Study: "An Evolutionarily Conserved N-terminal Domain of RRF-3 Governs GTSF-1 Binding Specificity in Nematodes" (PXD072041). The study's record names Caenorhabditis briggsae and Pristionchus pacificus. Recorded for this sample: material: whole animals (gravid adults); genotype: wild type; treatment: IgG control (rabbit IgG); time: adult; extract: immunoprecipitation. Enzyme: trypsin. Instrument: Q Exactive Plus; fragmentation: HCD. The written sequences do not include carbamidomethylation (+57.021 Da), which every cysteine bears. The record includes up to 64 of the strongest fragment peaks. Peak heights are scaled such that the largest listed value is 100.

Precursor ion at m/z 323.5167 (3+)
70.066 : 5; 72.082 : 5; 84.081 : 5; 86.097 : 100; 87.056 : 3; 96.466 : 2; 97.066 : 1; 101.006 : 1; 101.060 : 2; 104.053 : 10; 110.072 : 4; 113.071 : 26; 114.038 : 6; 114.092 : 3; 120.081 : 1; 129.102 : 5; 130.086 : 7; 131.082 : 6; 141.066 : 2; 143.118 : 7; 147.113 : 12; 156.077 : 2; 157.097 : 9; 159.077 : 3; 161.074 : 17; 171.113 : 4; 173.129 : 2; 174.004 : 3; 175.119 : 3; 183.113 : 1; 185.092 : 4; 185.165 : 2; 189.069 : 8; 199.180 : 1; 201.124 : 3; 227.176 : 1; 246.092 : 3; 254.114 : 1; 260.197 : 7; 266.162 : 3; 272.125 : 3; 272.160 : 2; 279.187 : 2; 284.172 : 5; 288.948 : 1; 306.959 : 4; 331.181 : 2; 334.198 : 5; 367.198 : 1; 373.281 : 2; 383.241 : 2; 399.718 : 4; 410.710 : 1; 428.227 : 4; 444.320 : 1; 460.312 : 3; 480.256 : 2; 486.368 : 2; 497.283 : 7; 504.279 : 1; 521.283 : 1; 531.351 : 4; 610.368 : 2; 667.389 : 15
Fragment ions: 147.11 [y1+], 284.17 [y2+], 383.24 [y3+], 497.28 [y4+], 610.37 [y5+], 667.39 [y6+], 334.20 [y6++], 399.72 [y7++], 428.23 [y8++], 171.11 [b2+], 129.10 [y1-H2O+], 130.09 [y1-NH3+], 266.16 [y2-H2O+], 480.26 [y4-NH3+], 143.12 [a2+], 161.07 [int(GM-CO)], 189.07 [int(GM)], 246.09 [int(GMG)], 72.08 [imm(V)], 84.08 [imm(K-NH3)], 86.10 [imm(L/I)], 87.06 [imm(N)], 104.05 [imm(M)], 110.07 [imm(H)]
Hits:
1. LGMGINVHK (99%)
PTMs: none | Matched intensity: 65% | Measured neutral mass: 967.528 Da | Residues whose order the peaks leave open: none